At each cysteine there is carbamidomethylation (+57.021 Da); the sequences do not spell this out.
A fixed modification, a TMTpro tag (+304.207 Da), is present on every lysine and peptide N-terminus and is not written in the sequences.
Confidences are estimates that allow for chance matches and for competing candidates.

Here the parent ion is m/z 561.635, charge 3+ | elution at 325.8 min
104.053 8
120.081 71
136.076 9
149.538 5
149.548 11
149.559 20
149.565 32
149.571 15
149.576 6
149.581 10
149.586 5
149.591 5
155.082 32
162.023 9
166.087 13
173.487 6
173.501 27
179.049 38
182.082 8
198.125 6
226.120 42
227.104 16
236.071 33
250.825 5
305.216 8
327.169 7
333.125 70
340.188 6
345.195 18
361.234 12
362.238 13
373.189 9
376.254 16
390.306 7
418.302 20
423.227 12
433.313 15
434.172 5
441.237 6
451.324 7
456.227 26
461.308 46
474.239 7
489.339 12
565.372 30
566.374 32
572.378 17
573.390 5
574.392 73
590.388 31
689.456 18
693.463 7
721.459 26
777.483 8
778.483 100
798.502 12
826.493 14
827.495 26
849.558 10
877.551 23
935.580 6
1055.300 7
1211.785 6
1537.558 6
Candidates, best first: {"GVLFGVPGAFTPGC": 0.99}
Modifications: only the fixed ones
Formula: C72[13C]7H120N16[15N]2O20S
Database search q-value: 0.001
Protein's organism: Mus musculus
Neutral mass: 1681.883 Da
Annotated peaks: 179.05 is y1; 236.07 is y2; 333.13 is y3; 434.17 is y4; 362.24 is b1; 461.31 is b2; 574.39 is b3; 721.46 is b4; 778.48 is b5; 877.55 is b6; 433.31 is a2; 693.46 is a4; 849.56 is a6; 155.08 is internal PG; 226.12 is internal PGA; 373.19 is internal PGAF; 474.24 is internal PGAFT; 120.08 is F immonium; 305.22 is intact tag

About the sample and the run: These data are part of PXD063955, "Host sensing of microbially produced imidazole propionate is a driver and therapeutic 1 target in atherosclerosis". Sample: Mus musculus. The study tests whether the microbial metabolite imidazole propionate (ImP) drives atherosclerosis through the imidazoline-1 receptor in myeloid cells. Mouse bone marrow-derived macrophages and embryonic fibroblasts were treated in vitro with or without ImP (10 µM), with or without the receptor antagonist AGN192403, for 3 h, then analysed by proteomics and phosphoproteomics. Proteolysis: trypsin. MS2 spectra: HCD, acquired on Orbitrap Fusion.